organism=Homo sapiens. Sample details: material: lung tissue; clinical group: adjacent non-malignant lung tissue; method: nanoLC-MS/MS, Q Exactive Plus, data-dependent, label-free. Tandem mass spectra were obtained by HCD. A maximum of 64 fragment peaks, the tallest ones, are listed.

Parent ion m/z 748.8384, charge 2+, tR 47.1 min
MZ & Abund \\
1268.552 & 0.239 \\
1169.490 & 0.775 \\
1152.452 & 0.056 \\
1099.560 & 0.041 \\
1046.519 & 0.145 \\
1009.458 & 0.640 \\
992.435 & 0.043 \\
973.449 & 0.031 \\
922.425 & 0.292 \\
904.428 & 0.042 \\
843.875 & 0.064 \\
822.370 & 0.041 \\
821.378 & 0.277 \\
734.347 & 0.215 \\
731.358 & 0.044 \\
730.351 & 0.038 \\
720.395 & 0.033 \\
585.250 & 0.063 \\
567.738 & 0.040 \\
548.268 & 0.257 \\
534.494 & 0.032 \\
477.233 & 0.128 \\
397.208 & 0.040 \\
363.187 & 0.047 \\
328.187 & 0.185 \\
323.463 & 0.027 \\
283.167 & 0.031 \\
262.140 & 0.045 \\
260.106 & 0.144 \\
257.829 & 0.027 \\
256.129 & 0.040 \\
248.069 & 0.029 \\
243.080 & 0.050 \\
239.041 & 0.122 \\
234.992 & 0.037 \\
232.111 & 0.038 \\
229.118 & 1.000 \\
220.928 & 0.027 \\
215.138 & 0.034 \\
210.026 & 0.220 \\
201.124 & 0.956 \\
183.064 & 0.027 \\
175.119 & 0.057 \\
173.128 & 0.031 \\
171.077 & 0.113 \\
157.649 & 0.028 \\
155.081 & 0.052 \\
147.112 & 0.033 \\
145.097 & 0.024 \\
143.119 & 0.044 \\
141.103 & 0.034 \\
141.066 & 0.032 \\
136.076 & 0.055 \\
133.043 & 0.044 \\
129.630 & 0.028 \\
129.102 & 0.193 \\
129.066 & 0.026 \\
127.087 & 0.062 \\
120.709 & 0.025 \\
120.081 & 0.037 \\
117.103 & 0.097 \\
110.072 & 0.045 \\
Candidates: {"DIVC[Carbamidomethyl]STSWANTDK": "99%"}
Modifications: carbamidomethylation on C4
Elemental formula: C62H97N17O24S
Mass error: +0.6 ppm
Intensity explained: 74%
Backbone bonds with an ion: 11 of 12
Protein: Collagen alpha-1(XIV) chain (COL14A1, Q05707)
Protein positions: 1419-1431
Species: Homo sapiens
Measured neutral mass: 1495.662 Da
Order not fixed by the main ion series: D1-I2
Explained peaks: 147.11 -> y1, 262.14 -> y2, 363.19 -> y3, 477.23 -> y4, 548.27 -> y5, 734.35 -> y6, 821.38 -> y7, 922.43 -> y8, 1009.46 -> y9, 1169.49 -> y10, 585.25 -> y10^2, 1268.55 -> y11, 229.12 -> b2, 328.19 -> b3, 129.10 -> y1-18, 992.44 -> y9-17, 1152.45 -> y10-17, 201.12 -> a2, 232.11 -> internal VC[Carbamidomethyl]-28, 248.07 -> internal C[Carbamidomethyl]S, 260.11 -> internal VC[Carbamidomethyl], 133.04 -> immonium C(cam)